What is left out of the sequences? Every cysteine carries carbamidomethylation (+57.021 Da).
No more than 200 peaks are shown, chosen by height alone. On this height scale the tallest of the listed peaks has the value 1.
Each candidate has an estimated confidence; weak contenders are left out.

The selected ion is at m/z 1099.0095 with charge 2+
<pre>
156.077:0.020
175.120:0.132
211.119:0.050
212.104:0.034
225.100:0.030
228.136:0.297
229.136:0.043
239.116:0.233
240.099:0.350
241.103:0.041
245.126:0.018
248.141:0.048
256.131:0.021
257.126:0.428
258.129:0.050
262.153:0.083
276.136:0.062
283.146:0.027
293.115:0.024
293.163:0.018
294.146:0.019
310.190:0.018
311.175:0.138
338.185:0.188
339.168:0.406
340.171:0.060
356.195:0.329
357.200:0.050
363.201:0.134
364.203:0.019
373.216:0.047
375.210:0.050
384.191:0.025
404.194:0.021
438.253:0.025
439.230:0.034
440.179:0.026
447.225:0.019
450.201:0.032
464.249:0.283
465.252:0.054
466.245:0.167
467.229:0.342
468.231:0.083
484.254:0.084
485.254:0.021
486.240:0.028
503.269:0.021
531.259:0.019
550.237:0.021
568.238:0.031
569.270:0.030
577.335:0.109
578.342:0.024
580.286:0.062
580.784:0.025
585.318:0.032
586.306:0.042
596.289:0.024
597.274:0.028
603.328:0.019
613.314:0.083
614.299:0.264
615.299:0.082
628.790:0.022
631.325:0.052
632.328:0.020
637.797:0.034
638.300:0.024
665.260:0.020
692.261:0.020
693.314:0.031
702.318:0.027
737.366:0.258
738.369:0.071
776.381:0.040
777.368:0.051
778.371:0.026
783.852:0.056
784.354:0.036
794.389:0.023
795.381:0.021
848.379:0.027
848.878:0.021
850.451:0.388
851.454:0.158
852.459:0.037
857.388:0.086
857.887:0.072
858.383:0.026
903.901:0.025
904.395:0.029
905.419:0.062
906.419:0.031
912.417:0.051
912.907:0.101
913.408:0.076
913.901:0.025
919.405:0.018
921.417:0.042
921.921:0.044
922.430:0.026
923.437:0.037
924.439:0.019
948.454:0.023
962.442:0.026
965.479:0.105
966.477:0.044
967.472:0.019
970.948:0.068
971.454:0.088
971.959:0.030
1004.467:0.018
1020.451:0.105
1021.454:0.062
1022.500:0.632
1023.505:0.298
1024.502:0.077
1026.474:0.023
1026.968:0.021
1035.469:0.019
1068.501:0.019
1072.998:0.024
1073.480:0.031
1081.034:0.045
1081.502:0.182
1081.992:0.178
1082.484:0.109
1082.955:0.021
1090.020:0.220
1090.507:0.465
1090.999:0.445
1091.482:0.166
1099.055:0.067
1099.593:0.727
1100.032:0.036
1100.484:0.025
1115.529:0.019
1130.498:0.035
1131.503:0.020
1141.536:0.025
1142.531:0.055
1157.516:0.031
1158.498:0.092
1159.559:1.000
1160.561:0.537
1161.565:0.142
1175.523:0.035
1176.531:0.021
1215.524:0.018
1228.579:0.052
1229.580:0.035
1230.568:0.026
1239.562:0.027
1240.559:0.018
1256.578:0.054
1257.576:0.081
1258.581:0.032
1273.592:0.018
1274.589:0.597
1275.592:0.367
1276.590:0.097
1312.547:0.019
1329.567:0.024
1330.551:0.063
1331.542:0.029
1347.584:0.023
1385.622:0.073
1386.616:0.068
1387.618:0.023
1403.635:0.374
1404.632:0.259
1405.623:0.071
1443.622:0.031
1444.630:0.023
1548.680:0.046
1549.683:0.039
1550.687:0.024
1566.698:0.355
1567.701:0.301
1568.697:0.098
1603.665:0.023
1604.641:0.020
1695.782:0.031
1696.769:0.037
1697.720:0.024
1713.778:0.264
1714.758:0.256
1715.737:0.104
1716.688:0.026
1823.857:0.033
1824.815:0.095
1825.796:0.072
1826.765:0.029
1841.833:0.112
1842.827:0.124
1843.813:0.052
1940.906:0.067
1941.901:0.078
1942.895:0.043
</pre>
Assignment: QQVQFYEN[Deamidated]HGDICITTSR (0.99)
Monoisotopic mass: 2195.9906 Da | Order not fixed by the main ion series: none
Peak identities: 175.12 is y1, 262.15 is y2, 363.20 is y3, 464.25 is y4, 577.34 is y5, 737.37 is y6, 850.45 is y7, 965.48 is y8, 1022.50 is y9, 1159.56 is y10, 580.29 is y10^2+, 1274.59 is y11, 637.80 is y11^2+, 1403.64 is y12, 702.32 is y12^2+, 1566.70 is y13, 783.85 is y13^2+, 1713.78 is y14, 857.39 is y14^2+, 1841.83 is y15, 921.42 is y15^2+, 1940.91 is y16, 970.95 is y16^2+, 257.13 is b2, 356.20 is b3, 484.25 is b4, 631.33 is b5, 794.39 is b6, 923.44 is b7, 1175.52 is b9, 245.13 is y2-17, 447.23 is y4-17, 948.45 is y8-17, 1142.53 is y10-17, 1256.58 is y11-18, 628.79 is y11-18^2+, 1385.62 is y12-18, 693.31 is y12-18^2+, 1548.68 is y13-18, 848.38 is y14-18^2+, 912.42 is y15-18^2+, 912.91 is y15-17^2+, 962.44 is y16-17^2+, 1026.47 is y17-17^2+, 239.12 is b2-18, 240.10 is b2-17, 338.19 is b3-18, 339.17 is b3-17, 466.25 is b4-18, 467.23 is b4-17, 613.31 is b5-18, 614.30 is b5-17, 776.38 is b6-18, 777.37 is b6-17, 905.42 is b7-18, 1020.45 is b8-18, 1157.52 is b9-18, 1158.50 is b9-17, 1215.52 is b10-17, 1329.57 is b11-18, 1330.55 is b11-17, 1443.62 is b12-17, 1603.67 is b13-17, 603.33 is a5, 1090.51 is p-17^2+, 228.14 is int QV, 248.14 is int QF-28, 276.14 is int QF, 293.12 is int YE, 241.10 is b2-17 isotope, 258.13 is b2 isotope, 340.17 is b3-17 isotope, 357.20 is b3 isotope, 364.20 is y3 isotope, 465.25 is y4 isotope, 468.23 is b4-17 isotope, 485.25 is b4 isotope, 578.34 is y5 isotope, 580.78 is y10^2+ isotope, 615.30 is b5-17 isotope, 632.33 is b5 isotope, 638.30 is y11^2+ isotope, 738.37 is y6 isotope, 778.37 is b6-17 isotope, 784.35 is y13^2+ isotope, 848.88 is y14-18^2+ isotope, 851.45 is y7 isotope, 852.46 is y7 2nd isotope, 857.89 is y14^2+ isotope, 858.38 is y14^2+ 2nd isotope, 906.42 is b7-18 isotope, 913.41 is y15-17^2+ isotope, 921.92 is y15^2+ isotope, 922.43 is y15^2+ 2nd isotope, 924.44 is b7 isotope, 966.48 is y8 isotope, 967.47 is y8 2nd isotope, 971.45 is y16^2+ isotope, 971.96 is y16^2+ 2nd isotope, 1021.45 is b8-18 isotope, 1023.51 is y9 isotope, 1024.50 is y9 2nd isotope, 1026.97 is y17-17^2+ isotope, 1091.00 is p-17^2+ isotope, 1160.56 is y10 isotope, 1161.57 is y10 2nd isotope, 1176.53 is b9 isotope, 1257.58 is y11-18 isotope, 1258.58 is y11-18 2nd isotope, 1275.59 is y11 isotope, 1276.59 is y11 2nd isotope, 1386.62 is y12-18 isotope, 1387.62 is y12-18 2nd isotope, 1404.63 is y12 isotope, 1444.63 is b12-17 isotope, 1549.68 is y13-18 isotope, 1550.69 is y13-18 2nd isotope, 1567.70 is y13 isotope, 1568.70 is y13 2nd isotope, 1842.83 is y15 isotope, 1941.90 is y16 isotope, 1942.90 is y16 2nd isotope

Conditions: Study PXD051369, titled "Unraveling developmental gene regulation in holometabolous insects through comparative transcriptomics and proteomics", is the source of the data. Organism: Bombyx mori. Conditions of this sample: material: whole animal; time: egg, freshly laid (white); stage: egg. Enzymatic digestion was performed using trypsin. Fragmentation by HCD; spectra measured on Orbitrap Exploris 480.